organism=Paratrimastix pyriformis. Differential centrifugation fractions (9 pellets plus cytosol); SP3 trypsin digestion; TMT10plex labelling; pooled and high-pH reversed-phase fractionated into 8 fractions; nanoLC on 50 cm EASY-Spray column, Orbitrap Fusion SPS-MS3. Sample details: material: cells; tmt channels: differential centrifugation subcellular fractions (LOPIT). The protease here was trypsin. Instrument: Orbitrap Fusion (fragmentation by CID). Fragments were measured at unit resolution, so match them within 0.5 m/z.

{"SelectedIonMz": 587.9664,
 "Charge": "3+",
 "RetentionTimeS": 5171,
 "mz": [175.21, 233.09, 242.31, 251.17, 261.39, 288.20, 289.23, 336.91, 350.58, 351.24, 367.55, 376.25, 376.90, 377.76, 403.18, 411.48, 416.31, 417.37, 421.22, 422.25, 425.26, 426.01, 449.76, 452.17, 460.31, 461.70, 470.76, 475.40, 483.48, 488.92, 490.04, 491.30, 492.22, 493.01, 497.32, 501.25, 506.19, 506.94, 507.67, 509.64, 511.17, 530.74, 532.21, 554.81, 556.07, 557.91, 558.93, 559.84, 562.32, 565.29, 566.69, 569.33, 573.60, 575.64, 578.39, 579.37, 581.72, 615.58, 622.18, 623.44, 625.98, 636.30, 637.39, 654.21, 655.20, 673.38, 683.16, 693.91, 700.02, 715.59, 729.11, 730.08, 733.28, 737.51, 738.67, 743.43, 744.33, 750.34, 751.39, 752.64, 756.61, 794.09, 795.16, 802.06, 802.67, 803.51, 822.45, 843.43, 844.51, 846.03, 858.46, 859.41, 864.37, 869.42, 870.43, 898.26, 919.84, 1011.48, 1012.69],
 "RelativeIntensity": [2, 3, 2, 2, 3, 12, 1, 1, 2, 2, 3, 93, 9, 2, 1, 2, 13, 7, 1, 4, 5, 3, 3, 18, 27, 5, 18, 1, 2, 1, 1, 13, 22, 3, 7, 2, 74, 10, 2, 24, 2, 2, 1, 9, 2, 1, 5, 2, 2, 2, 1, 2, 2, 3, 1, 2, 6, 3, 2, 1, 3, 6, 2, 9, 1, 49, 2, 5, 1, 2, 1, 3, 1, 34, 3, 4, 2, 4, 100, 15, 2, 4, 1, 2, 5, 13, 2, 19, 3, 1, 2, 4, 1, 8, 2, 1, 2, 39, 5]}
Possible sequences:
- LHIFDGC[Carbamidomethyl]PAPYDK[TMT6plex] - 0.99
PTMs: carbamidomethylation on C7 and a TMT 6/10/11-plex tag on K13
Formula: C78[13C]4H121N18[15N]O22S
Precursor error: +0.8 ppm
Intensity explained: 51%
Bonds covered: 6 of 12
From protein: 60S ribosomal protein L13a (PAPYR_5686, A0ABQ8UI61)
Residues: 118-130
Organism: Paratrimastix pyriformis
Measured neutral mass: 1760.877 Da
Stretches of unproven order: L1-C7
Identified fragments: 376.25 -> y1, 491.30 -> y2, 654.21 -> y3, 751.39 -> y4, 460.31 -> y6^2, 843.43 -> b7, 422.25 -> b7^2, 470.76 -> b8^2, 1011.48 -> b9, 506.19 -> b9^2, 554.81 -> b10^2, 693.91 -> b12^2, 233.09 -> b2-H2O, 655.20 -> y3 isotope, 844.51 -> b7 isotope